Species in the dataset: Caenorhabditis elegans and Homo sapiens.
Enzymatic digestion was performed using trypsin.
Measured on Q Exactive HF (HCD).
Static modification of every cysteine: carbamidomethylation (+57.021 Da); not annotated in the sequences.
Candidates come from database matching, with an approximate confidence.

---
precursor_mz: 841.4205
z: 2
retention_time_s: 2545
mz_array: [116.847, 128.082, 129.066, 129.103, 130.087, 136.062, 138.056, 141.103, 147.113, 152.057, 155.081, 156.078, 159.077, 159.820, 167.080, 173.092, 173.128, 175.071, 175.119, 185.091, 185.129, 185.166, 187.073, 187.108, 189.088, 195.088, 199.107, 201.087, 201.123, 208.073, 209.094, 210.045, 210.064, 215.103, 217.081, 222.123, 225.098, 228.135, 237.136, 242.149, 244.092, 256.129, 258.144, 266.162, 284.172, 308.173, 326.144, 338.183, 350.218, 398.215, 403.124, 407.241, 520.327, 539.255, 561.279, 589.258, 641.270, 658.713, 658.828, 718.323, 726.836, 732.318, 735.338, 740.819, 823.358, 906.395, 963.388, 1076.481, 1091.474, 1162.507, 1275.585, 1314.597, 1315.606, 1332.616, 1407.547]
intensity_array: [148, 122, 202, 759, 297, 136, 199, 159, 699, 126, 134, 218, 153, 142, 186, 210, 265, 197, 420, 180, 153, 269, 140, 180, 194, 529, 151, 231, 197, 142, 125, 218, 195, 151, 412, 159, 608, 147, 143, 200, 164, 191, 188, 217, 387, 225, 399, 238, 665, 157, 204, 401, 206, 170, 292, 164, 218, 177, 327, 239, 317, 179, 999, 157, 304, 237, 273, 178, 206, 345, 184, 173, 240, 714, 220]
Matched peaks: 147.11 is y1 +K | 284.17 is y2 +H | 398.22 is y3 +N | 561.28 is y4 +Y | 906.40 is y7 +TED | 1091.47 is y9 +NA | 1162.51 is y10 +A | 1275.59 is y11 +L | 1332.62 is y12 +G | 735.34 is y13^2 +H | 350.22 is b3 +IVH | 407.24 is b4 +G | 520.33 is b5 +L | 129.10 is y1-18 | 130.09 is y1-17 | 266.16 is y2-18 | 1314.60 is y12-18 | 726.84 is y13-17^2 | 185.17 is a2 | 242.15 is int(GLA) | 308.17 is int(HGL) | 1315.61 is y12-18 13C
Possible identities: {"IVHGLANATEDYNHK": "99%"}
PTMs: none
Mass error: +2.7 ppm
Matched intensity: 42%
Cleavages seen: 10 of 14
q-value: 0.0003
Protein's organism: Caenorhabditis elegans
Neutral mass: 1680.826 Da
Order taken from the database: I1-V2, N7-A8, T9-D11